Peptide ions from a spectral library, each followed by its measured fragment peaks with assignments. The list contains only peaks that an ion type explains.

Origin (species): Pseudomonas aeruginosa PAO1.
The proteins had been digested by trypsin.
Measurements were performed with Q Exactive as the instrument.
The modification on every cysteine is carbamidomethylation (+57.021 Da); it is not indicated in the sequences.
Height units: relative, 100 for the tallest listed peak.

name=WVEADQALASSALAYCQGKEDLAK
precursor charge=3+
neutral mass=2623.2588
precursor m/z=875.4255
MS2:
(218.149) 9.8 = y2
(244.092) 6.9 = internal DQ
(258.159) 100.0 = a2
(286.154) 34.3 = b2
(315.129) 14.0 = internal ADQ
(331.234) 8.6 = y3
(415.195) 14.3 = b3
(760.424) 11.0 = y7
(820.901) 12.6 = y15^2
(856.416) 17.7 = y16^2
(912.955) 16.6 = y17^2
(948.477) 18.0 = y18^2
(1004.009) 12.9 = y19-NH3^2
(1012.512) 9.7 = y19^2
(1048.505) 17.5 = y9
(1070.025) 14.7 = y20^2
(1105.535) 11.6 = y21^2
(1161.054) 7.3 = y22-H2O^2
(1170.061) 28.1 = y22^2
(1211.573) 32.7 = y10
(1282.609) 40.0 = y11
(1395.692) 22.6 = y12
(1466.726) 12.0 = y13
(1553.752) 13.3 = y14
(1640.793) 24.2 = y15
(1711.827) 23.3 = y16
(1824.893) 7.3 = y17
Match confidence: 99%